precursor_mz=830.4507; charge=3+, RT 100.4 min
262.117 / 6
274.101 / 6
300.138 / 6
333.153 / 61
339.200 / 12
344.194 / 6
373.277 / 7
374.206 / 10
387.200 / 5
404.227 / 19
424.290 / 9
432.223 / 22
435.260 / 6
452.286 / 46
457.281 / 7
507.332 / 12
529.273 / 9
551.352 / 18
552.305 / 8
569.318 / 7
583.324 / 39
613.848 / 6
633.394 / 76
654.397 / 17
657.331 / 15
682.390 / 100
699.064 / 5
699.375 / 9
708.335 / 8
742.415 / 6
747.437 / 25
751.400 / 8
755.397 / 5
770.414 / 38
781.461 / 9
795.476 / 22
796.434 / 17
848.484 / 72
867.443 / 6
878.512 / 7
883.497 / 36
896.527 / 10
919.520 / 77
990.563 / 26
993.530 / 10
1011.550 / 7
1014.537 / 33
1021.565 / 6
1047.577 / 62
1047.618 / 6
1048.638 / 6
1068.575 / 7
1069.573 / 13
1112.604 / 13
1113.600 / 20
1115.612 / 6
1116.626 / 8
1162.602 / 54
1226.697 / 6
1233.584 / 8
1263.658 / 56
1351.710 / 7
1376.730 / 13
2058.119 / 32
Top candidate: AFNVPQILMVITDGAATNPYILK (prob. 0.99)
Modifications: none
Monoisotopic mass: 2488.3400 Da
Intensity explained: 76%
Bonds covered: 17 of 22
From protein: VWFA domain-containing protein (A0A8C9XHF1)
Order not shown by the fragments: A1-N3, P19-Y20, I21-K23
Assigned peaks: internal-PQILMV at 682.390 | y8+ at 919.520 | y5+ at 633.394 | y7+ at 848.484 | y10+ at 1047.577 | b3+ at 333.153 | y12+ at 1263.658 | y11+ at 1162.602 | internal-PQIL at 452.286 | internal-PQILM at 583.324 | b7+ at 770.414 | b8+ at 883.497 | b9+ at 1014.537 | y19+ at 2058.119 | y9+ at 990.563 | y6+ at 747.437 | b4+ at 432.223 | b10+ at 1113.600 | a4+ at 404.227 | b6+ at 657.331 | y13+ at 1376.730 | internal-PQI at 339.200 | internal-PYI at 374.206 | b5+ at 529.273 | y3+ at 373.277 | internal-ILMV at 457.281 | b11+ at 1226.697 | internal-FN at 262.117 | a7+ at 742.415 | internal-TDG at 274.101

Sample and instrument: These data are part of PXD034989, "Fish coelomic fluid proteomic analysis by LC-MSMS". The sample was digested using trypsin. Acquisition was done on timsTOF Pro.